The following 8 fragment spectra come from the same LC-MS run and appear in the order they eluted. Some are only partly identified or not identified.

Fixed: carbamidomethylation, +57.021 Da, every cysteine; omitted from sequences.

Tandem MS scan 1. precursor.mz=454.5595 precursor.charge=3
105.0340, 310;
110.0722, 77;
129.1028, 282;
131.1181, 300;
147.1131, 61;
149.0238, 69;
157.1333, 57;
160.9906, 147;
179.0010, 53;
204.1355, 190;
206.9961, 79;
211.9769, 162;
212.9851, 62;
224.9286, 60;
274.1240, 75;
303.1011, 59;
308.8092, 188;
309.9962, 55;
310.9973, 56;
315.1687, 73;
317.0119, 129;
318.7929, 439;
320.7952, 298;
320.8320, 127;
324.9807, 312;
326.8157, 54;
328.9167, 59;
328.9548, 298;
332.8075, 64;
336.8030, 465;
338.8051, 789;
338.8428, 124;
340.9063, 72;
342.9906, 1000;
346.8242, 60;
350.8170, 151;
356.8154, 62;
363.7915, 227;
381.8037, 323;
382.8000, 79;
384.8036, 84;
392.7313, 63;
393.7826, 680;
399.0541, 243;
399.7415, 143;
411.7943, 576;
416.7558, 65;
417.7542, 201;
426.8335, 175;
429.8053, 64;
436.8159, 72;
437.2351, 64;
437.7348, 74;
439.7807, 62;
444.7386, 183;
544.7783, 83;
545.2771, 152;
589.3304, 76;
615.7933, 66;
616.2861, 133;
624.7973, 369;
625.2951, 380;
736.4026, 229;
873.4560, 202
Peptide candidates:
1. LCSQHFKQEGK	highly likely, 90%
Modifications: only the fixed ones
Calculated monoisotopic mass: 1360.6558 Da
Precursor error: +0.7 ppm
Order not shown by the fragments: S3-Q4, K7-E9
Annotated peaks:
110.07 Imm-H
129.10 y1-18
147.11 y1
204.14 y2
274.12 b2
315.17 y3-18
437.24 y7^2+
544.78 y9^2+
589.33 y5
615.79 y10-18^2+
616.29 y10-17^2+
624.80 y10^2+
625.30 y10^2+ isotope
736.40 y6
873.46 y7

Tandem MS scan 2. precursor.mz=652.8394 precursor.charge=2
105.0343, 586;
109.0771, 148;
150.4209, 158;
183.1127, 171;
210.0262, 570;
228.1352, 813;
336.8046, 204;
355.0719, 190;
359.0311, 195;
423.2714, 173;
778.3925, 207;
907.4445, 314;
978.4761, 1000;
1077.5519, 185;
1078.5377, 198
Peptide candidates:
1. GAVVAETSEASGVK	highly likely, 90%
Modifications: none
Calculated monoisotopic mass: 1303.6620 Da
Precursor error: +1.8 ppm
From protein: Uncharacterized protein (Tc00.1047053505555.30, Q4CVW1)
Order not shown by the fragments: G1-V3, T7-K14
Annotated peaks:
228.14 b3
778.39 y8
907.44 y9
978.48 y10
1077.55 y11

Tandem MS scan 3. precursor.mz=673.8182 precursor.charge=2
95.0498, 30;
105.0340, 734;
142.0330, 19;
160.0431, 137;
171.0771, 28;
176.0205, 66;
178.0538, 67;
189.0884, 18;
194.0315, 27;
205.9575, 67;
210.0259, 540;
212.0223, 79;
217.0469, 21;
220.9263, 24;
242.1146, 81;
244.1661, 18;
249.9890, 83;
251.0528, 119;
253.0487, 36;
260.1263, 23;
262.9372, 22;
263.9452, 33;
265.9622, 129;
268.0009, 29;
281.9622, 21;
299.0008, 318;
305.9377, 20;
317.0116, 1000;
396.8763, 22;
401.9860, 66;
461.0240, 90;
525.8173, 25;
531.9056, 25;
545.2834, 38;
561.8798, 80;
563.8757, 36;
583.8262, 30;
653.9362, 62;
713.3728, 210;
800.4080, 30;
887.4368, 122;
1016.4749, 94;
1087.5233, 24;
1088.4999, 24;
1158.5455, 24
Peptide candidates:
1. TSAAESSPAPWSR	highly likely, 90%
Modifications: none
Calculated monoisotopic mass: 1345.6262 Da
Precursor error: -3.3 ppm
Order not shown by the fragments: T1-S2, P8-A9, P10-R13
Annotated peaks:
171.08 b2-18
189.09 b2
242.11 b3-18
260.13 b3
545.28 y4
713.37 y6
800.41 y7
887.44 y8
1016.47 y9
1087.52 y10
1158.55 y11

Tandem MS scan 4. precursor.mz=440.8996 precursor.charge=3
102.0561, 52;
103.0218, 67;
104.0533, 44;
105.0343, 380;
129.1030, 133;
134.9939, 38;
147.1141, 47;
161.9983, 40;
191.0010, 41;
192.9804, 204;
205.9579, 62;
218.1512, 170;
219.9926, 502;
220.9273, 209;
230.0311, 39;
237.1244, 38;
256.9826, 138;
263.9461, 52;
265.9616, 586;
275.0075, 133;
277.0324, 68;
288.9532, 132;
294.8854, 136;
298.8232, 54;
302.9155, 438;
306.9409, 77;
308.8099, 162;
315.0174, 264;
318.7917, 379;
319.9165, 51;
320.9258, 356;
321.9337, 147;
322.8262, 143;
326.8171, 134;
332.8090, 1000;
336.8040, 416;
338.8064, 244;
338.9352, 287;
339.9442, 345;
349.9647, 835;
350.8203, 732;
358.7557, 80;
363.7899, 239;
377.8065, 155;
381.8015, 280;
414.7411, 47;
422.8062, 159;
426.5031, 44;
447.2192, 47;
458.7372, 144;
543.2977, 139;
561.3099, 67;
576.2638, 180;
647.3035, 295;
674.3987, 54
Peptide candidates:
1. KTLMSLAENDAK	highly likely, 90%
Modifications: none
Calculated monoisotopic mass: 1319.6755 Da
Precursor error: +1.1 ppm
From protein: ATP-dependent DEAD/H RNA helicase, putative (Tc00.1047053506691.14, Q4D976)
Order not shown by the fragments: K1-S5, N9-D10
Annotated peaks:
102.06 Imm-E
104.05 Imm-M
129.10 y1-18
147.11 y1
218.15 y2
447.22 y4
543.30 b5-18
561.31 b5
576.26 y5
647.30 y6
674.40 b6

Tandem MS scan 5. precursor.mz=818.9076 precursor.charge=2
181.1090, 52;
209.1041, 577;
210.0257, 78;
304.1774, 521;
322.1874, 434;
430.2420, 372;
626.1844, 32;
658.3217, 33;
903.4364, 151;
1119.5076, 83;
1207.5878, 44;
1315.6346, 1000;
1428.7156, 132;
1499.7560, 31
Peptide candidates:
1. HAIPVTDTAWDPTGR	about even, 45%
2. HALPVTDTAWDPTGR	about even, 45%
Leucine and isoleucine cannot be told apart here.
Annotated peaks (top candidate):
181.11 a2
209.10 b2
304.18 b3-18
322.19 b3
430.24 y4
658.32 y12^2+
903.44 y8
1119.51 y10
1207.59 b11
1315.63 y12
1428.72 y13
1499.76 y14

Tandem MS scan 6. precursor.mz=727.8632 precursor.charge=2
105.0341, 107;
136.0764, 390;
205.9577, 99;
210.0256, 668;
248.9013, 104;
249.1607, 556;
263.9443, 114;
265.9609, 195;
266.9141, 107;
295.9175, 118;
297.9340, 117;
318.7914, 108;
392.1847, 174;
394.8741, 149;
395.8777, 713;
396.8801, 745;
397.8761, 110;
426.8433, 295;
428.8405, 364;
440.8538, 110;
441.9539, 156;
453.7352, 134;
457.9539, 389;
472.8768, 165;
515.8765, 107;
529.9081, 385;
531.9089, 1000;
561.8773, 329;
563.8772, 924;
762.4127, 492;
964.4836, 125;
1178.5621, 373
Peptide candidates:
1. YIDVSDPFNEKK	highly likely, 90%
Modifications: none
Calculated monoisotopic mass: 1453.7089 Da
Precursor error: +2.0 ppm
From protein: Uncharacterized protein (Tc00.1047053509099.80, Q4DNX8)
Order not shown by the fragments: Y1-I2, S5-D6, P7-K12
Annotated peaks:
136.08 Imm-Y
249.16 a2
392.18 b3
762.41 y6
964.48 y8
1178.56 y10

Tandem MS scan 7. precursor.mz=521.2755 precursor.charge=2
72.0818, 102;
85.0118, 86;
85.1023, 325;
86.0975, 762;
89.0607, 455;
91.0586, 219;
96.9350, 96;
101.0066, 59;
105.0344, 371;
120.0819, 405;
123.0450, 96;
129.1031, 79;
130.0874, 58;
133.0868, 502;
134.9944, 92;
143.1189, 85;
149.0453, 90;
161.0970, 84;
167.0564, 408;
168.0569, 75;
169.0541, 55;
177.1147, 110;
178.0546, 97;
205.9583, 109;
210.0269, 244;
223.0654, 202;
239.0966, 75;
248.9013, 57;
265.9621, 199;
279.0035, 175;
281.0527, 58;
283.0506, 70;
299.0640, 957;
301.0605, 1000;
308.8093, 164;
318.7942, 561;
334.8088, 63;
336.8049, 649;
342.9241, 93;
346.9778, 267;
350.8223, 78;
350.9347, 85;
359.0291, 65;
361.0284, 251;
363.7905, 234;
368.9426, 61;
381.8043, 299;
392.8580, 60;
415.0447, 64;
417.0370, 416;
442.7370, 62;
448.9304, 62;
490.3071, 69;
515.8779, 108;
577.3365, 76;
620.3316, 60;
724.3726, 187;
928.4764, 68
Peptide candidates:
1. LGFM[Oxidation]SPFVK	almost certain, 99%
Modifications: oxidation on M4
Calculated monoisotopic mass: 1040.5365 Da
Precursor error: -0.0 ppm
Order not shown by the fragments: G2-F3, P6-K9
Annotated peaks:
72.08 Imm-V
86.10 Imm-L/I
120.08 Imm-F
129.10 y1-18
130.09 y1-17
143.12 a2
490.31 y4
577.34 y5
724.37 y6
928.48 y8

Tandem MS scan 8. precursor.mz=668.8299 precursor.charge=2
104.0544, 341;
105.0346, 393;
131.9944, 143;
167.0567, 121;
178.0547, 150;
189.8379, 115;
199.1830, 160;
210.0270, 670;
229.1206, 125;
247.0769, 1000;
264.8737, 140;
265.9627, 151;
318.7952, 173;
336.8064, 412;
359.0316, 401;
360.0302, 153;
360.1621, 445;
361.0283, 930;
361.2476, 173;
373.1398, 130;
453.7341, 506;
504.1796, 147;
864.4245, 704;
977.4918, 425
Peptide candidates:
1. MDLIDEQMLTK	highly likely, 90%
Modifications: none
Calculated monoisotopic mass: 1335.6414 Da
Precursor error: +2.9 ppm
Order not shown by the fragments: M1-D2, D5-M8, L9-K11
Annotated peaks:
104.05 Imm-M
247.08 b2
360.16 b3
361.25 y3
373.14 int DEQ
504.18 int DEQM
864.42 y7

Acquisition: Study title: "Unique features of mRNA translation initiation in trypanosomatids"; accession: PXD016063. The study covers Leishmania tarentolae and Trypanosoma cruzi strain CL Brener. The study determines the cryo-EM structure of the 43S pre-initiation complex from Trypanosoma cruzi and compares features with mammals. Mass spectrometry identified the protein composition of purified initiation complexes, including a kinetoplastid-specific DDX60-like helicase. Enzyme used for proteolysis: trypsin. Mass spectrometer used: Q Exactive.